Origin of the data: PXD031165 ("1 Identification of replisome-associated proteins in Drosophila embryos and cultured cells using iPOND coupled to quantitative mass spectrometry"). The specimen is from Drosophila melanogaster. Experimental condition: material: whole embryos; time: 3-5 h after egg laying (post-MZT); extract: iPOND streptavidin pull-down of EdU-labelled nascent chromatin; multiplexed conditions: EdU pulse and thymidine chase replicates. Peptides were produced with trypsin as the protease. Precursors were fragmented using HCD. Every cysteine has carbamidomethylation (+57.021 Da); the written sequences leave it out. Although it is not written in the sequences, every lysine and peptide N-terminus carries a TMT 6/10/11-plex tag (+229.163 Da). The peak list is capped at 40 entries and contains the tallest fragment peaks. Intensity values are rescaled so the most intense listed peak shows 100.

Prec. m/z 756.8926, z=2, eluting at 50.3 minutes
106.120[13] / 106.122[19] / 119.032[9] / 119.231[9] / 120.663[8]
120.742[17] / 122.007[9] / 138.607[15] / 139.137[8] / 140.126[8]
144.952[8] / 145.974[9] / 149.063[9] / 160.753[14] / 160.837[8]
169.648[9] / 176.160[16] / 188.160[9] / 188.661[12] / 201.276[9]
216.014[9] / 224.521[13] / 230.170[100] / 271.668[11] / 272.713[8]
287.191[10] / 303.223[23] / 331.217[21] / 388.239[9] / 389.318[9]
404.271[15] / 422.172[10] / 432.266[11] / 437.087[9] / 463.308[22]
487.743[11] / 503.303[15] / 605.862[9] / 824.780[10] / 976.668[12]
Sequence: TTATESDDSK
Match confidence: 0.90
Modified residues: only the fixed ones; Calculated monoisotopic mass: 1511.7721 Da; Error: -0.9 ppm; Bond coverage: 4 of 9; From protein: Transcription elongation factor SPT5 (Spt5, Q9V460); Location: 359-368
Peak assignments: 230.170 whole tag | 303.223 a(1)+ | 331.217 b(1)+ | 404.271 a(2)+ | 432.266 b(2)+ | 463.308 y(2)+ | 503.303 b(3)+